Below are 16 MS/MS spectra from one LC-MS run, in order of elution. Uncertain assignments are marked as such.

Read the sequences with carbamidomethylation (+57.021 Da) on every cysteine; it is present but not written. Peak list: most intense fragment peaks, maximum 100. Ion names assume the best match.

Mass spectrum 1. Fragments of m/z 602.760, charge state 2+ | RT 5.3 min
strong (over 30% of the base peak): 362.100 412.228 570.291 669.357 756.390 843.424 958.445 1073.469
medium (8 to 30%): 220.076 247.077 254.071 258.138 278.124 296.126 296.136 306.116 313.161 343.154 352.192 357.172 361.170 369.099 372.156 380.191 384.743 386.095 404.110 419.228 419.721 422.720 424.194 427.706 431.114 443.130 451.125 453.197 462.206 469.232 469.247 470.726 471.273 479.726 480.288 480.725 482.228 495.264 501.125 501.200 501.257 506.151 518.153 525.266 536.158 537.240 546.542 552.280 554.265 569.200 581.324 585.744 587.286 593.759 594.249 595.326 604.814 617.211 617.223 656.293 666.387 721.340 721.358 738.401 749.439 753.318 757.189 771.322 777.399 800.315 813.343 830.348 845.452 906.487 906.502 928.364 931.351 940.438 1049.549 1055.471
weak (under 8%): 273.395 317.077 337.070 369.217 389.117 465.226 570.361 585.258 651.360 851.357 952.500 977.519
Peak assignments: y_3 +HQK = 412.228, y_4 +G = 469.247, y_5 +T = 570.291, y_6 +V = 669.357, y_7 +S = 756.390, y_8 +S = 843.424, y_9 +D = 958.445, y_9 2+ = 479.726, y_10 +D = 1073.469, y_10 2+ = 537.240, b_2 +MD = 247.077, b_3 +D = 362.100, b_5 +SS = 536.158, y_2-NH3 = 258.138, y_5-H2O = 552.280, y_6-H2O = 651.360, y_9-H2O = 940.438, y_9-H2O 2+ = 470.726, y_10-H2O = 1055.471, b_4-H2O = 431.114, b_5-H2O = 518.153, b_6-H2O = 617.223, precursor-H2O 2+ = 593.759, precursor-NH3 2+ = 594.249
Proposed sequence: MDDSSVTGHQK
Match probability: 99%
Intensity explained: 50% | Bond coverage: 8 of 10

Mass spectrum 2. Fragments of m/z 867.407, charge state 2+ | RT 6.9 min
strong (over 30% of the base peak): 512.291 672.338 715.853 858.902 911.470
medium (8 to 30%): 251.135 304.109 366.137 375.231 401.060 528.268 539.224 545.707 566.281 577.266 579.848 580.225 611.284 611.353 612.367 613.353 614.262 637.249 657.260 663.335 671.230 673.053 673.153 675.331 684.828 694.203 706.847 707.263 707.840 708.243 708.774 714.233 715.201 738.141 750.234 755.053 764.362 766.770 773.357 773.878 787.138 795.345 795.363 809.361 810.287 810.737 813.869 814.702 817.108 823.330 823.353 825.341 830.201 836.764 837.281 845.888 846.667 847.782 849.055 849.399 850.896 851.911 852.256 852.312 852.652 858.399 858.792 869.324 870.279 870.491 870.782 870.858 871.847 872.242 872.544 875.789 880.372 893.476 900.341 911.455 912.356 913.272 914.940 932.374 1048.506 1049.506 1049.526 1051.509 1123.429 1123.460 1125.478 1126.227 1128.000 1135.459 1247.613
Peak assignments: y_3 +VTR = 375.231, y_4 +H = 512.291, y_5 +V = 611.353, y_8 +GQD = 911.470, y_9 +H = 1048.506, y_12 2+ +PPT = 672.338, y_13 2+ +S = 715.853, y_14 2+ +D = 773.357, b_3 +STD = 304.109, b_8 = 823.353, b_9 +G = 880.372, b_11 +QD = 1123.460, y_10-H2O 2+ = 566.281, y_12-H2O 2+ = 663.335, y_13-H2O 2+ = 706.847, y_14-H2O 2+ = 764.362, precursor-H2O 2+ = 858.399, precursor-NH3 2+ = 858.902
Proposed sequence: STDSPPTHGQDVHVTR
Match probability: 85%
Intensity explained: 35% | Bond coverage: 9 of 15

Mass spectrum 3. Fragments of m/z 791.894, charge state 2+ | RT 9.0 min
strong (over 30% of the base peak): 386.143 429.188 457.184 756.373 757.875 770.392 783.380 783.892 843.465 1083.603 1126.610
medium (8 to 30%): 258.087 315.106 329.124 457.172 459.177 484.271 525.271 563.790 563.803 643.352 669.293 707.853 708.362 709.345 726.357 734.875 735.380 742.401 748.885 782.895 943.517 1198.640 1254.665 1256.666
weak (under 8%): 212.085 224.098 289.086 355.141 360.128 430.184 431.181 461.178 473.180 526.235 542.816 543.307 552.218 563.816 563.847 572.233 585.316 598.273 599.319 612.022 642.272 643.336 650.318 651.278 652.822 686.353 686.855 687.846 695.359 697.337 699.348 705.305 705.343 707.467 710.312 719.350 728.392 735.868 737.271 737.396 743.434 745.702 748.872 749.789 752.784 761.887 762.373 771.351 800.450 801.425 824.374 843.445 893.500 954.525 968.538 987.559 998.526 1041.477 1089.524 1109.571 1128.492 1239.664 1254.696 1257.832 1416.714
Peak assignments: y_5 = 643.352, y_6 +V = 742.401, y_7 +T = 843.465, y_10 +PSV = 1126.610, y_10 2+ = 563.816, y_11 2+ +A = 599.319, y_12 +G = 1254.665, y_13 2+ +C = 707.853, y_14 2+ +P = 756.373, b_3 +APC = 329.124, b_4 +G = 386.143, b_5 +A = 457.184, b_11 = 1041.477, b_14 2+ +KSH = 697.337, y_4-NH3 = 525.271, y_10-NH3 = 1109.571, y_13-NH3 2+ = 699.348, a_5 = 429.188, precursor-H2O 2+ = 782.895, precursor-NH3 2+ = 783.380, PCG internal = 315.106, PSVTV internal = 484.271, PSVTVT internal = 585.316
Proposed sequence: APCGAPSVTVTKSHK(+43.01)
Match probability: 70%
Other candidates: APCGAPSVTVTK(+43.01)SHK 20%
Positional isomers that this scan does not fully resolve.

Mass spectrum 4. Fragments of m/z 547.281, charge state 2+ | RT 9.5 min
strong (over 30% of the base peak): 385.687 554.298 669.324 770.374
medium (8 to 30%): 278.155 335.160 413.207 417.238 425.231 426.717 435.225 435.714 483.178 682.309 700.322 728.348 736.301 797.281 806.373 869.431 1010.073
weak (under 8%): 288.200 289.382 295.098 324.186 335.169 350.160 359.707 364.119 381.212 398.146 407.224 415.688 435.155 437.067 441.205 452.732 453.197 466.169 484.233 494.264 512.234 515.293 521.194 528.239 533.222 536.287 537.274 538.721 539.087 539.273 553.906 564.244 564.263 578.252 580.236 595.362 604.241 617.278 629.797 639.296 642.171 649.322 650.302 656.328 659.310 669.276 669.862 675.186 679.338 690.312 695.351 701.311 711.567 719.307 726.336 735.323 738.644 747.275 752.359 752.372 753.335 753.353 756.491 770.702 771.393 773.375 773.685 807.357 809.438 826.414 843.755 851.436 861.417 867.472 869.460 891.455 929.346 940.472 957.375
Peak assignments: y_2 +LR = 288.200, y_3 +E = 417.238, y_4 +H = 554.298, y_5 +D = 669.324, y_5 2+ = 335.169, y_6 +T = 770.374, y_6 2+ = 385.687, y_7 +V = 869.460, y_7 2+ = 435.225, b_3 +(-18.01)-EIV = 324.186, b_4 +T = 425.231, b_7 +DHE = 806.373, y_4-H2O = 536.287, y_4-NH3 = 537.274, y_6-H2O = 752.372, y_6-NH3 = 753.353, y_7-H2O = 851.436, y_7-NH3 2+ = 426.717, b_4-H2O = 407.224, b_6-H2O = 659.310, TDHE internal = 483.178
Proposed sequence: (-18.01)-EIVTDHELR
Match probability: 70%

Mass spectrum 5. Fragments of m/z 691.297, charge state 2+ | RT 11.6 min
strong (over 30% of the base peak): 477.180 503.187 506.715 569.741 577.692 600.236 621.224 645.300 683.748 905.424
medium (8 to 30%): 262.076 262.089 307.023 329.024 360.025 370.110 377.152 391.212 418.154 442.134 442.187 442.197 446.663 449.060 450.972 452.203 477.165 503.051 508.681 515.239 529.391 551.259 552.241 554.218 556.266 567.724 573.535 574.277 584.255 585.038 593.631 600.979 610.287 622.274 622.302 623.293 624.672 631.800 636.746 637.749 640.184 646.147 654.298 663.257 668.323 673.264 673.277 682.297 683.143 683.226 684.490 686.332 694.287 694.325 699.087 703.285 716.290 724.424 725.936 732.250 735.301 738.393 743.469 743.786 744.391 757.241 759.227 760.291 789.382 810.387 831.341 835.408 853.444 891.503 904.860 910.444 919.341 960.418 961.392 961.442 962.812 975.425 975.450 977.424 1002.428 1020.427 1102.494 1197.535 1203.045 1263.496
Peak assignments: y_5 = 551.259, y_6 +A = 622.302, y_8 +PW = 905.424, b_2 +TC = 262.089, b_4 +NT = 477.180, b_7 +PWA = 831.341, precursor-H2O 2+ = 682.297
Proposed sequence: TCNTPWAESSTK
Match probability: 30%

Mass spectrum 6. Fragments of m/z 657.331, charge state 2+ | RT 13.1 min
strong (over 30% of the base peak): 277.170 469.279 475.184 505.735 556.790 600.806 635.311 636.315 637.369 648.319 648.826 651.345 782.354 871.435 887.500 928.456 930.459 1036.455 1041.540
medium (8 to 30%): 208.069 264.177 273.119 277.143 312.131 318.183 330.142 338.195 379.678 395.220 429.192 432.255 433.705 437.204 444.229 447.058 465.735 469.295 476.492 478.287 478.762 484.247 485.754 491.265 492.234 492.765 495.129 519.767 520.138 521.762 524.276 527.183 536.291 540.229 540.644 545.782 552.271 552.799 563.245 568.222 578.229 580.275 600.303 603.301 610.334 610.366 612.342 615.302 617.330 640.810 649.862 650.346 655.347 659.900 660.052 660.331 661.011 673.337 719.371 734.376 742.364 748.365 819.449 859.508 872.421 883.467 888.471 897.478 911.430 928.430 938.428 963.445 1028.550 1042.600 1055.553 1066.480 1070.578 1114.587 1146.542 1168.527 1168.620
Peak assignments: y_5 = 635.311, y_6 +V = 734.376, y_7 +H = 871.435, y_8 +G = 928.456, y_9 +L = 1041.540, y_10 2+ +A = 556.790, y_11 2+ +S = 600.303, b_3 +NSA = 273.119, b_6 +LGH = 580.275, y_8-NH3 = 911.430, b_6-NH3 = 563.245, b_10-H2O = 1036.455, precursor-H2O 2+ = 648.319, y_11 2+ isotope = 600.806, precursor-H2O 2+ isotope = 648.826
Proposed sequence: NSALGHVNCTIK
Match probability: 99%
Intensity explained: 26% | Bond coverage: 7 of 11

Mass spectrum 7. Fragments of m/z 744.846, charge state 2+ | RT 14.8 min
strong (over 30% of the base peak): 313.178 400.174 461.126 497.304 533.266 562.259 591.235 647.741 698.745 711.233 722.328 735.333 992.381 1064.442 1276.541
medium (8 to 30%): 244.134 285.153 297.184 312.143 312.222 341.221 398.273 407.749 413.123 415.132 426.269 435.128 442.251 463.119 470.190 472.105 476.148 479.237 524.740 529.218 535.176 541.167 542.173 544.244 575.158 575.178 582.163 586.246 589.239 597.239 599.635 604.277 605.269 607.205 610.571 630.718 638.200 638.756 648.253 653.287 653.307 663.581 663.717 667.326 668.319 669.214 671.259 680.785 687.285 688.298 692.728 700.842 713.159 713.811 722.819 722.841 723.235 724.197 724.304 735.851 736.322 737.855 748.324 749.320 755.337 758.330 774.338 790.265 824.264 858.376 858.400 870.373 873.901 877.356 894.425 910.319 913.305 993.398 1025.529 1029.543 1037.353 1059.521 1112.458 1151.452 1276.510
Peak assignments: y_5 = 562.259, y_7 +GE = 748.324, y_8 +E = 877.356, y_9 +D = 992.381, y_11 2+ +NA = 589.239, y_12 +V = 1276.541, y_13 2+ +V = 688.298, b_3 +LVV = 312.222, b_4 +N = 426.269, b_5 +A = 497.304, y_5-H2O = 544.244, a_4 = 398.273, precursor-H2O 2+ = 735.851, precursor-NH3 2+ = 736.322
Proposed sequence: LVVNADEGEPGTCK
Match probability: 85%
Intensity explained: 18% | Bond coverage: 8 of 13

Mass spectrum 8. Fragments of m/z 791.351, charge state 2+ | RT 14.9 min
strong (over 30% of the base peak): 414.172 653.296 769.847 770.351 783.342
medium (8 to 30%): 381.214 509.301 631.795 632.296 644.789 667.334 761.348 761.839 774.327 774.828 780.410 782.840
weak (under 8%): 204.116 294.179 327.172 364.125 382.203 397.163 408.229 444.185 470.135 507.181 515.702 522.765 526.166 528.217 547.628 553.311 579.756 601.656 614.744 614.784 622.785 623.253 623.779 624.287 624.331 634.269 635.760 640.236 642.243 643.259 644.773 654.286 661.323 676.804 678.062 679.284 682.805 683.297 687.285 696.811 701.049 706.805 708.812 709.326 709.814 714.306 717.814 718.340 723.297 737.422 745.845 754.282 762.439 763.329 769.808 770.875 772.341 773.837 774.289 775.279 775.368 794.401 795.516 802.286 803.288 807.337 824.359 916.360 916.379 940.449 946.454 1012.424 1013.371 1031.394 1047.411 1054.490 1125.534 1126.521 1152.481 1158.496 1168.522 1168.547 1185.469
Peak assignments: y_2 +FK = 294.179, y_3 +S = 381.214, y_5 +DK(+43.01) = 667.334, y_6 +L = 780.410, y_7 +C = 940.449, y_8 +N = 1054.490, y_9 +N = 1168.547, y_10 2+ +H = 653.296, y_11 2+ +E = 717.814, b_3 +FEH = 414.172, b_4 +N = 528.217, b_6 +NC = 802.286, b_8 2+ +LD = 515.702, b_10 2+ +K(+43.01)S = 644.773, y_6-NH3 2+ = 382.203, y_10-NH3 2+ = 644.789, y_11-H2O 2+ = 708.812, b_8-NH3 = 1013.371, b_8-NH3 2+ = 507.181, b_10-H2O 2+ = 635.760, a_6 = 774.289, precursor-NH3 2+ = 782.840, precursor-NH3 2+ isotope = 783.342
Proposed sequence: FEHNNCLDK(+43.01)SFK
Match probability: 60%
Other candidates: FEHNNCLDKSFK(+43.01) 15%
Positional isomers that this scan does not fully resolve.

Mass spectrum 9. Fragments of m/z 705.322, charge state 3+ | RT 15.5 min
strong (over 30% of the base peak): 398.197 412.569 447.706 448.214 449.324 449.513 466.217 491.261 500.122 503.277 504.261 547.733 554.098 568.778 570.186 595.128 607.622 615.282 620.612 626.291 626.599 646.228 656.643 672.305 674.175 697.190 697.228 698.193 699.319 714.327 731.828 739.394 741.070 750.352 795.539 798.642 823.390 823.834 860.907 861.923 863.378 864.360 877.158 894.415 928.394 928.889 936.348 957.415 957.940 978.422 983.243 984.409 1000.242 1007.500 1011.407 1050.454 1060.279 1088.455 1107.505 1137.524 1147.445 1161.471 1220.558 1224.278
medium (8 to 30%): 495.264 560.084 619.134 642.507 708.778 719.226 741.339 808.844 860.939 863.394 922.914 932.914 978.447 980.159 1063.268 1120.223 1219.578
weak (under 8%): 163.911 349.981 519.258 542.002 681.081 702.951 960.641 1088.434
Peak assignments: y_4 = 503.277, y_8 = 863.394, y_9 +N(+0.98) = 978.422, y_11 +LE = 1220.558, y_17 2+ = 957.415, y_18 3+ +T = 672.305, b_7 = 823.390, b_8 +A = 894.415, b_8 2+ = 447.706, b_9 +L = 1007.500, b_9 2+ = 504.261, b_10 2+ +E = 568.778, b_11 2+ +N(+0.98) = 626.291, b_14-H2O 2+ = 731.828, precursor-H2O 3+ = 699.319
Proposed sequence: VTANHYHALEN(+0.98)GGDMDQLK
Match probability: 35%

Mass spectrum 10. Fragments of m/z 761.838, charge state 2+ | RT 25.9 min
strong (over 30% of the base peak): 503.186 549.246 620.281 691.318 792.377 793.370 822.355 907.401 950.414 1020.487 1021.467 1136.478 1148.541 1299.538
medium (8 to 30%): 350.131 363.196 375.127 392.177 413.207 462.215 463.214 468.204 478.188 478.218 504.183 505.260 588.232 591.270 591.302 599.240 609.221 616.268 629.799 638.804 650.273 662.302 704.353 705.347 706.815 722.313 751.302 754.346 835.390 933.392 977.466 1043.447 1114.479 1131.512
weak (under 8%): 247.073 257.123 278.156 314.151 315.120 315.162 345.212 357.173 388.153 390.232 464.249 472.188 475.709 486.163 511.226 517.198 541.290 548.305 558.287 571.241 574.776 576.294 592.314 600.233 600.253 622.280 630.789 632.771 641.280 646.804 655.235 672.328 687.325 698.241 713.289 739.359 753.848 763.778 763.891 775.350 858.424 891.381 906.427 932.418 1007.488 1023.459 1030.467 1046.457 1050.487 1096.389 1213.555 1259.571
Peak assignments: y_3 +STR = 363.196, y_4 +N(+0.98) = 478.218, y_5 +L = 591.302, y_6 +N = 705.347, y_7 +S = 792.377, y_8 +D = 907.401, y_9 +L = 1020.487, y_10 +Q = 1148.541, y_10 2+ = 574.776, y_11 2+ +Q = 638.804, b_2 +DM = 247.073, b_3 +Q = 375.127, b_4 +Q = 503.186, b_5 +L = 616.268, y_6-H2O = 687.325, y_7-NH3 = 775.350, y_10-NH3 = 1131.512, y_11-NH3 = 1259.571, y_11-H2O 2+ = 629.799, b_4-NH3 = 486.163, b_5-NH3 = 599.240, b_6-H2O = 713.289, SNL internal = 315.162, QLD internal = 357.173
Proposed sequence: DMQQLDSNLN(+0.98)STR
Match probability: 99%
Intensity explained: 32% | Bond coverage: 9 of 12

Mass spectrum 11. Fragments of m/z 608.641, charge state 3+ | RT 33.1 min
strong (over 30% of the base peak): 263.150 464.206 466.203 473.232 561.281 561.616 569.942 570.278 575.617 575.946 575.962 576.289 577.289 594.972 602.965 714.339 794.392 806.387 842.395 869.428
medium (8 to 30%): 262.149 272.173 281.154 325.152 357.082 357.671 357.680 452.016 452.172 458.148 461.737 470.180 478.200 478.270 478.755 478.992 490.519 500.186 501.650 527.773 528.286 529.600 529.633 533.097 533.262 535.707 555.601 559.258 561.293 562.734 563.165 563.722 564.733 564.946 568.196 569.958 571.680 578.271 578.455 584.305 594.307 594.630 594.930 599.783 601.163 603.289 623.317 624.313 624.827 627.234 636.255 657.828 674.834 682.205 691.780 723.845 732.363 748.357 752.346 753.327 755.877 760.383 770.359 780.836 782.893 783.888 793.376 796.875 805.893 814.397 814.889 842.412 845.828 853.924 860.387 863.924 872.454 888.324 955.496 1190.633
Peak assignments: y_2 +SR = 262.149, y_4 +SD = 464.206, y_5 +L = 577.289, y_6 +H = 714.339, y_6 2+ = 357.680, y_7 +Q = 842.412, y_8 +L = 955.496, y_9 2+ +V = 527.773, y_14 2+ = 814.397, y_15 3+ +P = 575.617, b_7 = 770.359, b_8 +V = 869.428, b_11 2+ +LQH = 624.313, y_10-H2O 2+ = 576.289, y_14-NH3 2+ = 805.893, y_15-H2O 2+ = 853.924, b_7-H2O = 752.346, b_7-NH3 = 753.327, precursor-NH3 3+ = 602.965, VLQH internal = 478.270, y_15 3+ isotope = 575.946
Proposed sequence: VPGK(+43.01)ETDVLQHLSDSR
Match probability: 55%
Other candidates: (+43.01)-VPGKETDVLQHLSDSR 15%
Positional isomers that this scan does not fully resolve.

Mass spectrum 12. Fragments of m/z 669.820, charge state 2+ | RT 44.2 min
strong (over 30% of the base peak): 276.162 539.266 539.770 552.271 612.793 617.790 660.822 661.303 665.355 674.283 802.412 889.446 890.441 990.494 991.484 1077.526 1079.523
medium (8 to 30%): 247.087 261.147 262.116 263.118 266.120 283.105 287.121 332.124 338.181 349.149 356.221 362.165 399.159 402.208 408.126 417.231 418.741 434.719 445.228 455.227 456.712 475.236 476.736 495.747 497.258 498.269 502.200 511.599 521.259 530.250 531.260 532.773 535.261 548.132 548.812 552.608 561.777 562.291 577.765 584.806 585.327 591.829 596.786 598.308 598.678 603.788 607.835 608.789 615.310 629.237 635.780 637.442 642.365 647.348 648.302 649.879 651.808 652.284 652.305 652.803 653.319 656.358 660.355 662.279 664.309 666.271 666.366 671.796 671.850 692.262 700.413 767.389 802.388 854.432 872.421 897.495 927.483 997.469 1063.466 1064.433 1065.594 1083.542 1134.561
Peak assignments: y_2 +TR = 276.162, y_4 +FE = 552.271, y_5 +I = 665.355, y_6 +H = 802.412, y_7 +S = 889.446, y_7 2+ = 445.228, y_8 +T = 990.494, y_8 2+ = 495.747, y_9 +S = 1077.526, y_9 2+ = 539.266, y_10 2+ +F = 612.793, b_2 +NF = 262.116, b_3 +S = 349.149, b_6 +TSH = 674.283, b_9 +IFE = 1063.466, y_5-H2O = 647.348, y_7-NH3 = 872.421, y_9-H2O 2+ = 530.250, y_10-H2O 2+ = 603.788, b_3-NH3 = 332.124, precursor-H2O 2+ = 660.822, precursor-NH3 2+ = 661.303, SHI internal = 338.181
Proposed sequence: NFSTSHIFETR
Match probability: 99%
Intensity explained: 43% | Bond coverage: 8 of 10

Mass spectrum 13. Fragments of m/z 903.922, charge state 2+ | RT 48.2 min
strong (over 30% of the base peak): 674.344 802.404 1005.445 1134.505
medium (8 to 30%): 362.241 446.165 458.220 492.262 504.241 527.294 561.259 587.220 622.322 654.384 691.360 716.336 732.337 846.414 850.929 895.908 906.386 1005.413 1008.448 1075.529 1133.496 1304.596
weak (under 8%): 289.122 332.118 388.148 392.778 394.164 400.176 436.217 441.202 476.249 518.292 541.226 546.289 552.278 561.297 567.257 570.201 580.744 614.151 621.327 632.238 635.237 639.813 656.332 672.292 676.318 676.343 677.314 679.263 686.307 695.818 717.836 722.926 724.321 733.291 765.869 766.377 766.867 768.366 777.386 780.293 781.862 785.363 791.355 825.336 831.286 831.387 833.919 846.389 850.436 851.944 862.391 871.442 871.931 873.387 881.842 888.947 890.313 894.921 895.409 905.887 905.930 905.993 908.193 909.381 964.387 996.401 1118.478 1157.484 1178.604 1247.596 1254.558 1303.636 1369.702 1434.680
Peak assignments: y_5 = 621.327, y_9 = 1005.445, y_10 +Q = 1133.496, y_10 2+ = 567.257, y_13 2+ +QGL = 716.336, y_14 2+ +V = 765.869, b_4 = 504.241, b_5 +G = 561.259, b_6 +L = 674.344, b_7 +Q = 802.404, b_6-H2O = 656.332, a_4 = 476.249, precursor-H2O 2+ = 894.921, precursor-NH3 2+ = 895.409, y_14 2+ isotope = 766.377
Proposed sequence: FEVQGLQPN(+0.98)GDEMTLK
Match probability: 45%

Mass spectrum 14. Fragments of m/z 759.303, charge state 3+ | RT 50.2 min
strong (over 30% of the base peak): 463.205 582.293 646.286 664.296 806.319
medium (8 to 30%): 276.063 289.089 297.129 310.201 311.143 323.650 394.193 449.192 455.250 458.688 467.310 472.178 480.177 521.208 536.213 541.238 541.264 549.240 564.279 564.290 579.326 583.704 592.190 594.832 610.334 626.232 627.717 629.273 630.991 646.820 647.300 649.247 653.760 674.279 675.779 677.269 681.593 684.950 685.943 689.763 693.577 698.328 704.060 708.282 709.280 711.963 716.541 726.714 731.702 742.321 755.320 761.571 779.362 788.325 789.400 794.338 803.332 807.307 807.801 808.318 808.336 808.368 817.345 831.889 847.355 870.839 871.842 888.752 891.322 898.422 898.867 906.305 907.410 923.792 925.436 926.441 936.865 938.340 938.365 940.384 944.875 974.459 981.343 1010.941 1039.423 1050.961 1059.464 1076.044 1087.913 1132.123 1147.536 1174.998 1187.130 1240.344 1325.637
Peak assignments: y_5 = 549.240, y_6 +P = 646.286, y_6 2+ = 323.650, y_7 +C = 806.319, y_15 2+ = 870.839, b_2 +DC = 276.063, b_4 +IF = 536.213, b_7 +CEL = 938.365, b_8 +T = 1039.423, y_6-CH4SO = 582.293, y_6-NH3 = 629.273, y_7-CH4SO = 742.321, y_8-H2O 2+ = 458.688
Proposed sequence: DCIFCELTDSTQCPGT(-18.01)SM(+15.99)R
Match probability: 25%
Other candidates: DCIFCELTDSTQCPGTS(-18.01)M(+15.99)R 15%
Positional isomers that this scan does not fully resolve.

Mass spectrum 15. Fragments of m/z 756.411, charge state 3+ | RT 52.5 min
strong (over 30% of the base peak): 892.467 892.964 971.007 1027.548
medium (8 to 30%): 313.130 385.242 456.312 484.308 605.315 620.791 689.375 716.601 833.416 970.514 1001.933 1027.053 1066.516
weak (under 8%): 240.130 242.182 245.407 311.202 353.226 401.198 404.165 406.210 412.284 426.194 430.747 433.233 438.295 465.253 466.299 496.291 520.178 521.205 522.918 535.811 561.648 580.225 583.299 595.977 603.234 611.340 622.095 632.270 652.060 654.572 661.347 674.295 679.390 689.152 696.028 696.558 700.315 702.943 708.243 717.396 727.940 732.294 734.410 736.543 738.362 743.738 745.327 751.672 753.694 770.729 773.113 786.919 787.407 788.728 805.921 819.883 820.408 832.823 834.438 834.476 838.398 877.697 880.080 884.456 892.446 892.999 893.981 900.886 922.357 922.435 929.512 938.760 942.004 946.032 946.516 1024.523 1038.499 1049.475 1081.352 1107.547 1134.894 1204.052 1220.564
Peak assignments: y_4 = 433.233, y_6 +TA = 605.315, y_9 +LDI = 946.516, y_14 2+ = 786.919, y_16 2+ +PN = 892.467, y_17 2+ +V = 942.004, y_18 2+ +G = 970.514, y_19 2+ +L = 1027.053, b_4 = 385.242, b_5 +V = 484.308, y_9-NH3 2+ = 465.253, b_5-H2O = 466.299, a_5 = 456.312, DITA internal = 401.198, y_16 2+ isotope = 892.964, y_19 2+ isotope = 1027.548
Proposed sequence: TLLGVPNKPLQCLDITATGQK
Match probability: 90%
Intensity explained: 40% | Bond coverage: 8 of 20

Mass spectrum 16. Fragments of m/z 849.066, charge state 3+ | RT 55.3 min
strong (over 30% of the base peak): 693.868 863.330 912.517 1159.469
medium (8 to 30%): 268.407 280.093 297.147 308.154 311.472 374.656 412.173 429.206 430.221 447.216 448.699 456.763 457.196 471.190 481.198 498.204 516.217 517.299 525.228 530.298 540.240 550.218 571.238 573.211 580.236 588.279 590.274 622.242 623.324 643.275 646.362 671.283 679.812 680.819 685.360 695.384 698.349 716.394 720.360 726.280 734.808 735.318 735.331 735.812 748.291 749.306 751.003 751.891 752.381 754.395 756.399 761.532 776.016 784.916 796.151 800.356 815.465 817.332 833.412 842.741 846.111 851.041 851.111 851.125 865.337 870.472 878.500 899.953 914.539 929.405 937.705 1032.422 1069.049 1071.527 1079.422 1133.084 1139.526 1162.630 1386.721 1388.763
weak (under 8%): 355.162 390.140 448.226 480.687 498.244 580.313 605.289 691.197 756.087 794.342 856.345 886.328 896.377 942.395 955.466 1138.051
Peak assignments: y_5 = 517.299, y_7 +AQ = 716.394, y_8 +V = 815.465, y_9 +P = 912.517, y_9 2+ = 456.763, y_10 2+ +F = 530.298, y_13 +PET = 1386.721, y_13 2+ = 693.868, b_5 = 588.279, b_7 +CD = 863.330, b_10 +PAQ = 1159.469, y_13-NH3 2+ = 685.360, y_16-NH3 2+ = 833.412, b_4-H2O = 471.190
Proposed sequence: QM(+15.99)VNVCDPAQPETFPVAQALASR
Match probability: 90%
Intensity explained: 33% | Bond coverage: 8 of 22

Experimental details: Recorded for this sample: organism: Macaca fascicularis; material: sperm. The digest was prepared with trypsin. Instrument: timsTOF Pro.